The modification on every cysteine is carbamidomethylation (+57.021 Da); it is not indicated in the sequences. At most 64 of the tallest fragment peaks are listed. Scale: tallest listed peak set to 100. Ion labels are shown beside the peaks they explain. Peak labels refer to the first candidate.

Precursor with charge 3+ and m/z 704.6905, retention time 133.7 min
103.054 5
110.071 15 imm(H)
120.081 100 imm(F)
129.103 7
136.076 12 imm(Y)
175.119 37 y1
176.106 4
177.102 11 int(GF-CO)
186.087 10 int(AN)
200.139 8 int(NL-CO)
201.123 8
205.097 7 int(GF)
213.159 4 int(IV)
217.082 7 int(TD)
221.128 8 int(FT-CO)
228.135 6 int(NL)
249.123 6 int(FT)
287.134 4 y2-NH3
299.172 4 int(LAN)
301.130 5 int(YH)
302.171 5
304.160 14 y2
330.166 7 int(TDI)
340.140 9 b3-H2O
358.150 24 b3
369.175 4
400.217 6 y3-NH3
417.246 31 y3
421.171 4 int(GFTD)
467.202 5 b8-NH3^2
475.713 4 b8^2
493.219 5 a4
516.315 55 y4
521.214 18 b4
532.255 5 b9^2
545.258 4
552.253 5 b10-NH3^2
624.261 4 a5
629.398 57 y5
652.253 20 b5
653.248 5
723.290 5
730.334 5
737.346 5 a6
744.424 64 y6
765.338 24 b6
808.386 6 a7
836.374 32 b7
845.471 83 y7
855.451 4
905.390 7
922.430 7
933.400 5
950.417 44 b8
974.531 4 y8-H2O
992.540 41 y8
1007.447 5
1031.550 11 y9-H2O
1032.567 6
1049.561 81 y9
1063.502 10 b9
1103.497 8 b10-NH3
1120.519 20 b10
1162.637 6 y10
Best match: GYHYMLANLGFTDIVLER (firm)
Mods: none
Elemental formula: C97H146N24O27S
Precursor error: -0.6 ppm
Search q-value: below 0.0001
From protein: Glutamate receptor 3 (Gria3, Q9Z2W9)
Position in protein: 236-253
Protein's organism: Mus musculus
Precursor neutral mass: 2111.050 Da
Order taken from the database: G1-H3

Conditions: Organism of origin: Mus musculus. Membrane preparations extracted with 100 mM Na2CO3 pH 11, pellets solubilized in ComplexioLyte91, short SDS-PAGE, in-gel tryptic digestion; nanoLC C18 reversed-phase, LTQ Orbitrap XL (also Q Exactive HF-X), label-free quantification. Experimental condition: genotype: wild type; material: forebrain; extract: integral membrane fraction (carbonate-extracted); time: adult. Proteolysis was carried out with trypsin.